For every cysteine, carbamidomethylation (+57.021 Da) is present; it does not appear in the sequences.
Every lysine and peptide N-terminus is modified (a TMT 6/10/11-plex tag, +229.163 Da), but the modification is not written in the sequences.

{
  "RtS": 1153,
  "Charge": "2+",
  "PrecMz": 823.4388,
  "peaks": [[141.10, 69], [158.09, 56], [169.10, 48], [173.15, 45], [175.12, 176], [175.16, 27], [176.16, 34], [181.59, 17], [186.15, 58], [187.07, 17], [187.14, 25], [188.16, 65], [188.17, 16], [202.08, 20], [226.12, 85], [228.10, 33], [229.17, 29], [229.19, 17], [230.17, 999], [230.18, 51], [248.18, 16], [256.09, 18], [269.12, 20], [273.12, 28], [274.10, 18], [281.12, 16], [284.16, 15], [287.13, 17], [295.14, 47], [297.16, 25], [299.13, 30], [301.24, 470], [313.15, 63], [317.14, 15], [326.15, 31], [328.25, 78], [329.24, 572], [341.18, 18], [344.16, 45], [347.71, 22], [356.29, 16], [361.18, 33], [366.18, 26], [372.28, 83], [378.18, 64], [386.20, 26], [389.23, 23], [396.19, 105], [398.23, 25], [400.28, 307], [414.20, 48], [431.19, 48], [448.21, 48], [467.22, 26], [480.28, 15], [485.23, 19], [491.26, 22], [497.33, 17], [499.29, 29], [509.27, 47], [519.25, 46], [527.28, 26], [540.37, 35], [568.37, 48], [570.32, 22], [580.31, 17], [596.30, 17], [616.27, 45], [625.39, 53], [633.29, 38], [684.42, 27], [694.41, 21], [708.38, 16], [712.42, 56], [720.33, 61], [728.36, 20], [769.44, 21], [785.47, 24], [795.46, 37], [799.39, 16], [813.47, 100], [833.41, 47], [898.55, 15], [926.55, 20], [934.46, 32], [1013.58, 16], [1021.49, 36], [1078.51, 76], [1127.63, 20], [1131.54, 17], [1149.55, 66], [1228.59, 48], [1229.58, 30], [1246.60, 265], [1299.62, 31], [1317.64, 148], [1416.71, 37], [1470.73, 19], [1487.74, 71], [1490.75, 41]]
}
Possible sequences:
* VAPAGSTISNASGER, confident
Elemental formula: C65[13C]4H117N20[15N]O25
Monoisotopic mass: 1644.8634 Da
Precursor error: -0.2 ppm
Cleavages seen: 13 of 14
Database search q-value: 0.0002
From protein: E3 ubiquitin-protein ligase MIB1 (Mib1, D3ZUV2)
Location: 400-414
Taxon: Rattus norvegicus
Fragment annotation:
* 175.12 = y1
* 361.18 = y3
* 448.21 = y4
* 519.25 = y5
* 633.29 = y6
* 720.33 = y7
* 833.41 = y8
* 934.46 = y9
* 1021.49 = y10
* 1078.51 = y11
* 1149.55 = y12
* 1246.60 = y13
* 1317.64 = y14
* 329.24 = b1
* 400.28 = b2
* 497.33 = b3
* 568.37 = b4
* 625.39 = b5
* 712.42 = b6
* 813.47 = b7
* 926.55 = b8
* 1013.58 = b9
* 1127.63 = b10
* 158.09 = y1-NH3
* 287.13 = y2-NH3
* 344.16 = y3-NH3
* 431.19 = y4-NH3
* 616.27 = y6-NH3
* 1131.54 = y12-H2O
* 1228.59 = y13-H2O
* 1229.58 = y13-NH3
* 1299.62 = y14-H2O
* 694.41 = b6-H2O
* 795.46 = b7-H2O
* 301.24 = a1
* 372.28 = a2
* 540.37 = a4
* 684.42 = a6
* 785.47 = a7
* 898.55 = a8
* 141.10 = AP-CO internal
* 169.10 = AP internal
* 187.07 = GE internal
* 202.08 = SN internal
* 226.12 = PAG internal
* 256.09 = SGE-H2O internal
* 273.12 = SNA internal
* 274.10 = SGE internal
* 297.16 = APAG internal
* 313.15 = PAGS internal
* 317.14 = AGST internal
* 386.20 = ISNA internal
* 414.20 = PAGST internal
* 527.28 = PAGSTI internal
* 230.17 = cleaved tag

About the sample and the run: In terms of species, the sample is from Rattus norvegicus. The sample: material: whole brain. Proteolysis was carried out with trypsin. Measured on Orbitrap Fusion (HCD).